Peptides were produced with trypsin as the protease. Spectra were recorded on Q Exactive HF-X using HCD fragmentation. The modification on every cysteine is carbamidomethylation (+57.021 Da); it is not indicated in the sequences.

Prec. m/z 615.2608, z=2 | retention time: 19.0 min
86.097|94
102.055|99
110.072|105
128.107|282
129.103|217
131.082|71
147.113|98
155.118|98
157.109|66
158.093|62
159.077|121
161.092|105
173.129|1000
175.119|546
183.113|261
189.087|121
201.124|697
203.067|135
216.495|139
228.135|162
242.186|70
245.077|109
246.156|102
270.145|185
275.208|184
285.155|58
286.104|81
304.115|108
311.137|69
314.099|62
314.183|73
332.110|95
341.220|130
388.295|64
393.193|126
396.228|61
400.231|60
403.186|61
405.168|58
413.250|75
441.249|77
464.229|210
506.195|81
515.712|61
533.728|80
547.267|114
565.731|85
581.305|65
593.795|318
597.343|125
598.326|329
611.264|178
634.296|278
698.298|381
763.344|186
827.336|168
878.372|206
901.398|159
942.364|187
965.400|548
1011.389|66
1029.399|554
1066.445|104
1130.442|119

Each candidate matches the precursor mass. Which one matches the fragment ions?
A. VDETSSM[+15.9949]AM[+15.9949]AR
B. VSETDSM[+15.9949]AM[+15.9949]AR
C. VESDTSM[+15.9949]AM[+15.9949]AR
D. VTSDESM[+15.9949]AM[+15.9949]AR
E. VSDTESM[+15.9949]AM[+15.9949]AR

Final answer: D, VTSDESM[+15.9949]AM[+15.9949]AR. Matched b and y ions by option: 8 for A, 8 for B, 8 for C, 13 for D and 10 for E.

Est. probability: 99%
Peaks accounted for:
imm E 102.055
y1-H2O 157.109
y1-NH3 158.093
internal TS-CO 161.092
a2 173.129
y1 175.119
b2-H2O 183.113
internal TS 189.087
b2 201.124
internal SD 203.067
internal DE 245.077
y2 246.156
b3-H2O 270.145
internal TSD-H2O 286.104
internal TSD 304.115
internal SDE-H2O 314.099
internal SDE 332.110
y3 393.193
y4-CH4SO 400.231
b4 403.186
y7-H2O^2+ 405.168
y4 464.229
y9-H2O^2+ 506.195
y10-CH4SO^2+ 533.728
y5-CH4SO 547.267
y10^2+ 565.731
y5 611.264
y6-CH4SO 634.296
y6 698.298
y7-CH4SO 763.344
y7 827.336
y8-CH4SO 878.372
y8 942.364
y9-CH4SO 965.400
y9-H2O 1011.389
y9 1029.399
y10-CH4SO 1066.445
y10 1130.442